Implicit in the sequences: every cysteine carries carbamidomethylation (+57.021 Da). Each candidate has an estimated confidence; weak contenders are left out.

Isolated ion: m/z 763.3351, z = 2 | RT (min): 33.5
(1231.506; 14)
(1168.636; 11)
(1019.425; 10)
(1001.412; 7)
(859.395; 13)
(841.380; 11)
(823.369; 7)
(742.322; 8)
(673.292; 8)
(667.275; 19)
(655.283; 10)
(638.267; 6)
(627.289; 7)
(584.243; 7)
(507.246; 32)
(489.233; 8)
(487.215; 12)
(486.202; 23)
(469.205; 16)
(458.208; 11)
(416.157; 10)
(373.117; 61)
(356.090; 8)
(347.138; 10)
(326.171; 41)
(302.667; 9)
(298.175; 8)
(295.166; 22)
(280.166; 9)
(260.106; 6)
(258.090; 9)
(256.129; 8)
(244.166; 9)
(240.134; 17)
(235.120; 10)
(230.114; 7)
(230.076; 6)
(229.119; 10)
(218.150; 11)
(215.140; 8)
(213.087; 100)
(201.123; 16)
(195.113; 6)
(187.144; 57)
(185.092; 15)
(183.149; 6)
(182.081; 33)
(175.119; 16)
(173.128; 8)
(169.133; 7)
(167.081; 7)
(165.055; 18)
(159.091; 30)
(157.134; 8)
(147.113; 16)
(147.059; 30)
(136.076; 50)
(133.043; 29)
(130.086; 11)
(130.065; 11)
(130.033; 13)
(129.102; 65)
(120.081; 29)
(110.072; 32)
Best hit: EKNDWSVCPDLY (0.99)
PTMs: only the fixed ones | Formula: C67H96N16O23S | Theoretical neutral mass: 1524.6555 Da | Precursor error: +0.1 ppm | Explained intensity: 44% | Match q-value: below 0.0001 | Protein: Oxysterol-binding protein (EmuJ_000850900, A0A068YCB1) | Precursor neutral mass: 1524.656 Da
Annotated peaks: 182.081 y1; 295.166 y2; 507.246 y4; 667.275 y5; 487.215 b4; 673.292 b5; 859.395 b7; 1019.425 b8; 1231.506 b10; 489.233 y4-H2O; 240.134 b2-H2O; 469.205 b4-H2O; 655.283 b5-H2O; 742.322 b6-H2O; 841.380 b7-H2O; 1001.412 b8-H2O; 326.171 int PDL; 347.138 int SVC; 373.117 int CPD; 416.157 int NDW; 486.202 int CPDL; 133.043 Imm-C(cam); 136.076 Imm-Y; 159.091 Imm-W

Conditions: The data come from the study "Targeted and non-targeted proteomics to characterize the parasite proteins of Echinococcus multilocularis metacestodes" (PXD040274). The sample analysed here came from Echinococcus multilocularis. The sample: material: metacestode vesicle tissue; method: nanoLC C18, Q Exactive, data-dependent label-free. The protease here was trypsin. Fragmentation type: HCD.